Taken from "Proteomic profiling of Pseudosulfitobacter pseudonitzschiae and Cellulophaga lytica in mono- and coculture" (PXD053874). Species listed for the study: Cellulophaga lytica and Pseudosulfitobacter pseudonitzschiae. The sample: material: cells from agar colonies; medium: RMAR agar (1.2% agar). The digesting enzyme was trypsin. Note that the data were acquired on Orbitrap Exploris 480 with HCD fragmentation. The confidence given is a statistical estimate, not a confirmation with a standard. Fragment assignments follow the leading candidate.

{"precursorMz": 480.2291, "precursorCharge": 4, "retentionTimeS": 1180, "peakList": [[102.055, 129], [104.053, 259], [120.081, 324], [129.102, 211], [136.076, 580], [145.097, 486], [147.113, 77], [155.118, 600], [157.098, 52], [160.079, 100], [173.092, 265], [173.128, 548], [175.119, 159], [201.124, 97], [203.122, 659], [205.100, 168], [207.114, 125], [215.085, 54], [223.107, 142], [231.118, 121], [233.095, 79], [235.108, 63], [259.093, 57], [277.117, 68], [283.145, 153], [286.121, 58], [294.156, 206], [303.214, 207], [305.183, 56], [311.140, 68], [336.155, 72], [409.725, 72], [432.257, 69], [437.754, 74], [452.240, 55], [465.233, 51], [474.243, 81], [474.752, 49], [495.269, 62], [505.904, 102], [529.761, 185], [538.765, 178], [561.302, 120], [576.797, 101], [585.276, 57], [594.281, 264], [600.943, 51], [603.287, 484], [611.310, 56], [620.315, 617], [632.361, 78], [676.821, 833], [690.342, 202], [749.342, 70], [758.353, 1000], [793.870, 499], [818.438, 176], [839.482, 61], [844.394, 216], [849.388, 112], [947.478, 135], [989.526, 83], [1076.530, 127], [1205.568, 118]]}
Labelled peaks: [(758.353, "y11 2+"), (676.821, "y10 2+"), (203.122, "a2"), (136.076, "imm(Y)"), (793.870, "y12 2+"), (145.097, "int TA-CO"), (603.287, "y9 2+"), (120.081, "imm(F)"), (173.092, "int TA"), (594.281, "y9-H2O 2+"), (104.053, "imm(M)"), (844.394, "y13 2+"), (303.214, "y2"), (690.342, "y5"), (529.761, "y8-H2O 2+"), (538.765, "y8 2+"), (818.438, "y6"), (205.100, "int MT-CO"), (175.119, "y1"), (283.145, "int YF-CO"), (947.478, "y7"), (102.055, "imm(E)"), (1076.530, "y8"), (207.114, "int AY-CO"), (231.118, "b2"), (561.302, "y4"), (1205.568, "y9"), (505.904, "y11 3+"), (474.243, "y7 2+"), (233.095, "int MT"), (409.725, "y6 2+"), (336.155, "int TAY"), (749.342, "y11-H2O 2+"), (432.257, "y3"), (277.117, "int FE"), (311.140, "int YF"), (235.108, "int AY"), (259.093, "int EE"), (215.085, "int MT-H2O")]
Leading candidate: VMTAYFEEEKEEEKR, near certain
PTMs: none
Formula: C83H128N20O30S
Intensity explained: 71%
Cleavages seen: 13 of 14
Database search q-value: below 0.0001
Protein match: peptidylprolyl isomerase (Celly_0268, F0RH65)
Position in protein: 222-236
Protein's organism: Cellulophaga lytica
Measured neutral mass: 1916.887 Da
Stretches of unproven order: V1-M2